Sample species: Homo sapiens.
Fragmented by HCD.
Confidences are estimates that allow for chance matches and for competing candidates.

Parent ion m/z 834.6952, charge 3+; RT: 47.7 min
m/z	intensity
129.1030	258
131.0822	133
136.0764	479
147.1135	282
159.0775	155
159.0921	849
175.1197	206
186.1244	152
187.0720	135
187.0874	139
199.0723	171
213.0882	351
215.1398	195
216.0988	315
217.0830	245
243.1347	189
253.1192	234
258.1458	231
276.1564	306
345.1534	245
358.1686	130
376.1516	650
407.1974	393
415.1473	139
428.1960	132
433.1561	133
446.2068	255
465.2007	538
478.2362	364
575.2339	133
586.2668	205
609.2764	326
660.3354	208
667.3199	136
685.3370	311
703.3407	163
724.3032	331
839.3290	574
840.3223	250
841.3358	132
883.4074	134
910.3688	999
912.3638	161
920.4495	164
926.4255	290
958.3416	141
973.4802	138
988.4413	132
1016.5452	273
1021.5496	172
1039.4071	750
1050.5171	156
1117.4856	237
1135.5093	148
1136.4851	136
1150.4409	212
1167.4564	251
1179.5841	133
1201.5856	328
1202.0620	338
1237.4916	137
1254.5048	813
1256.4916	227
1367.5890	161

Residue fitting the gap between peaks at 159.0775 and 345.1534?
The interval measures 186.0759 and matches tryptophan (W), residue mass 186.0793.

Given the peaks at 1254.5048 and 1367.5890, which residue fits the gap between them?
The interval measures 113.0842 and matches leucine or isoleucine (L/I), residue mass 113.0841.

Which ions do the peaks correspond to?
129.1030: y1-H2O
131.0822: a2
147.1135: y1
159.0775: b2
159.0921: W immonium
187.0720: int(AD)
199.0723: int(SE-H2O)
215.1398: int(EI-CO)
216.0988: int(SQ)
217.0830: int(SE)
243.1347: int(EI)
258.1458: y2-H2O
276.1564: y2
345.1534: b3
407.1974: y3
428.1960: b4-H2O
433.1561: int(SESE)
446.2068: b4
478.2362: y4
575.2339: y10-H2O++
586.2668: b6-H2O
609.2764: y5
685.3370: b7-H2O
703.3407: b7
724.3032: y6
839.3290: y7
910.3688: y8
988.4413: b10-H2O
1039.4071: y9
1117.4856: b11-H2O
1150.4409: y10-NH3
1237.4916: y11-NH3
1254.5048: y11
1367.5890: y12

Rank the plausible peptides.
SAWTGTVSESEISQEADDMAMEK 99%

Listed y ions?
y1, y2, y3, y4, y5, y6, y7, y8, y9, y11 and y12.

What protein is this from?
DNA repair protein XRCC4 (XRCC4, Q13426), residues 41 to 63.